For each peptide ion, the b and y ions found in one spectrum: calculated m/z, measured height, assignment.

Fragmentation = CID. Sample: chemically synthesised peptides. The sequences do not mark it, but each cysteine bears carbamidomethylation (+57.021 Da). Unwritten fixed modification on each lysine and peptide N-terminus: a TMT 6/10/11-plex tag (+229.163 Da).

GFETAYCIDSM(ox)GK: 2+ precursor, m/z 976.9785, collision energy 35
1286.5924 999 "b9" / 667.3646 624 "y4"
898.4508 375 "b6" / 563.3027 250 "b3"
735.3875 250 "b5" / 1218.5696 250 "y8"
664.3503 125 "b4" / 1058.4814 125 "b7"
1171.5656 125 "b8"

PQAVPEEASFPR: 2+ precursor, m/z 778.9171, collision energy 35
932.4472 999 "y8" / 625.3871 919 "b4"
526.3187 589 "b3" / 577.3093 430 "y5"
706.3519 280 "y6" / 455.2816 230 "b2"
980.5250 220 "b7" / 1031.5156 220 "y9"
851.4824 200 "b6" / 1102.5527 170 "y10"
1138.5941 80 "b9" / 1285.6626 80 "b10"
1051.5621 60 "b8" / 1230.6113 40 "y11"
1382.7153 40 "b11" / 272.1717 30 "y2"
506.2722 30 "y4" / 419.2401 20 "y3"
835.3945 20 "y7" / 722.4398 10 "b5"

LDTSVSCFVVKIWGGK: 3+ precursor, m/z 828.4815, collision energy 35
676.3979 999 "y4" / 904.5233 999 "b12²⁺"
1013.5816 799 "y14²⁺" / 376.2757 719 "y1"
847.9812 639 "b11²⁺" / 458.2812 559 "b2"
789.4821 559 "y5" / 490.3187 519 "y3"
623.4078 480 "y7²⁺" / 997.5629 440 "b13²⁺"
573.8736 400 "y6²⁺" / 672.9420 400 "y8²⁺"
746.4763 400 "y9²⁺" / 1071.0951 400 "y15²⁺"
745.4293 360 "b5" / 1026.0736 360 "b14²⁺"
343.2543 320 "b1" / 1146.7400 280 "y6"
963.0578 240 "y13²⁺" / 870.0076 200 "y11²⁺"
1054.5844 200 "b15²⁺" / 1238.6288 200 "b9"
433.2972 160 "y2" / 559.3289 160 "b3"
646.3609 160 "b4" / 992.4920 160 "b7"
1139.5604 160 "b8" / 1337.6973 160 "b10"
1245.8083 120 "y7" / 832.4614 40 "b6"
919.5417 40 "y12²⁺"